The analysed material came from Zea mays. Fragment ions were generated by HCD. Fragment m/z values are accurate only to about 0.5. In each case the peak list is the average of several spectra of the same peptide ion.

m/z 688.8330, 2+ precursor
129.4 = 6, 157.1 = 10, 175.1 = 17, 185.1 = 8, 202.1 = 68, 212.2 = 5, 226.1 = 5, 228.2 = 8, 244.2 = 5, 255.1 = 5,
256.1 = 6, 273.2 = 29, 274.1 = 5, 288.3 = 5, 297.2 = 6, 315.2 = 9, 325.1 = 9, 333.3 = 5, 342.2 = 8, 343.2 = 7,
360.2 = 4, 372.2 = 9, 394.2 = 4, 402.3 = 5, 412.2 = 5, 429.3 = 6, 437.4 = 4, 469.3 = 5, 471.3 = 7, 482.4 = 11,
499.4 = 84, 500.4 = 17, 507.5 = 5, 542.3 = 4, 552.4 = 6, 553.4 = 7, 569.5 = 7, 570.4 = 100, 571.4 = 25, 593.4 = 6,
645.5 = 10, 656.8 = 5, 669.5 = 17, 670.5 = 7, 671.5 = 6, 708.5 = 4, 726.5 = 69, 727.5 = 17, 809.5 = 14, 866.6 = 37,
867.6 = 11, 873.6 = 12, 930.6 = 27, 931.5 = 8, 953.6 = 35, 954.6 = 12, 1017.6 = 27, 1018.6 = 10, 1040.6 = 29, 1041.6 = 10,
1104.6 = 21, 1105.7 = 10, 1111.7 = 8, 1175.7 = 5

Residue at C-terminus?
Arginine [R].

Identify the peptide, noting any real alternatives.
SNASSGM[Oxidation]GVAPNIR
Conf.: 99%

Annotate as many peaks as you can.
  175.1 y1
  185.1 b2-NH3
  202.1 b2
  255.1 b3-H2O
  256.1 b3-NH3
  273.2 b3
  288.3 y2
  342.2 b4-H2O
  360.2 b4
  402.3 y3
  429.3 b5-H2O
  437.4 y8 2+
  482.4 y4-NH3
  499.4 y4
  500.4 y4 isotope
  552.4 y5-H2O
  553.4 y5-NH3
  570.4 y5
  571.4 y5 isotope
  645.5 y13 2+
  669.5 y6
  670.5 y6 isotope
  726.5 y7
  727.5 y7 isotope
  873.6 y8
  930.6 y9
  931.5 y9 isotope
  1017.6 y10
  1018.6 y10 isotope
  1104.6 y11
  1105.7 y11 isotope
  1175.7 y12

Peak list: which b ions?
b2, b3 and b4.

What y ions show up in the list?
y1, y2, y3, y4, y5, y6, y7, y8, y9, y10, y11, y12 and y13.

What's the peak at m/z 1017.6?
m/z 1017.6 is identified as y10, representing the last 10 residues (SGMGVAPNIR), charge 1+.

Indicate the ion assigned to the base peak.
m/z 570.4 is y5: the last 5 residues (APNIR), charge 1+.